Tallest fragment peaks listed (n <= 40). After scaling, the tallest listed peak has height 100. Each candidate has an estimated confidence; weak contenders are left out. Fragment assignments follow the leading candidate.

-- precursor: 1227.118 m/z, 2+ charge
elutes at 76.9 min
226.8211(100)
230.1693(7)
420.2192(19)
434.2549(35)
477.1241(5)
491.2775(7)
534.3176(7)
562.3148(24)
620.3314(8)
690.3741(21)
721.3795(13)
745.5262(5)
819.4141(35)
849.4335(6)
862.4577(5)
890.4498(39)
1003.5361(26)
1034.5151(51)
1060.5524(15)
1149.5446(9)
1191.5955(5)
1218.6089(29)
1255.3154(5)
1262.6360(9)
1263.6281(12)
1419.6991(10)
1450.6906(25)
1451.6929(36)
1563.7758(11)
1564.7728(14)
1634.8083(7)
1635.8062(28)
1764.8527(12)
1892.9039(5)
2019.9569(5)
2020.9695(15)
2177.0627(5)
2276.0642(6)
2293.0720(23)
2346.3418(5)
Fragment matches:
y4	420.2192
b1	434.2549
b2	491.2775
a3	534.3176
b3	562.3148
y6	620.3314
b4	690.3741
y7	721.3795
b5	819.4141
y8	849.4335
a6	862.4577
b6	890.4498
b7	1003.5361
y10	1034.5151
b8	1060.5524
y11	1149.5446
b9	1191.5955
p-NH3^2+	1218.6089
y12	1262.6360
b11	1419.6991
y14	1450.6906
y14 iso1	1451.6929
y15	1563.7758
y15 iso1	1564.7728
y16	1634.8083
y20	2019.9569
Ranked matches:
1. [TMTpro]-EGAQEALGMLDNAQTSISGTR (confidence 0.99)
Modified residues: a TMTpro tag on the N-terminus
Molecular formula: C94[13C]7H170N28[15N]2O38S
Bond coverage: 15 of 20
Protein match: Flagellin (fliC5, Q6H8R3)
Location: 185-205
Precursor neutral mass: 2452.221 Da
Order not shown by the fragments: N12-A13, S16-I17, S18-R21

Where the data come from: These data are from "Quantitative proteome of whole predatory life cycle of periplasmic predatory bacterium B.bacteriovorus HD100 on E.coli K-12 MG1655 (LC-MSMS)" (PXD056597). The biological source of the sample is Bdellovibrio bacteriovorus HD100. Conditions of this sample: strain: HD100 and K-12 MG1655; material: cell pellet; genotype: wild type; medium: Ca/HEPES buffer. The proteins underwent trypsin digestion. Note that the instrument was Orbitrap Fusion Lumos.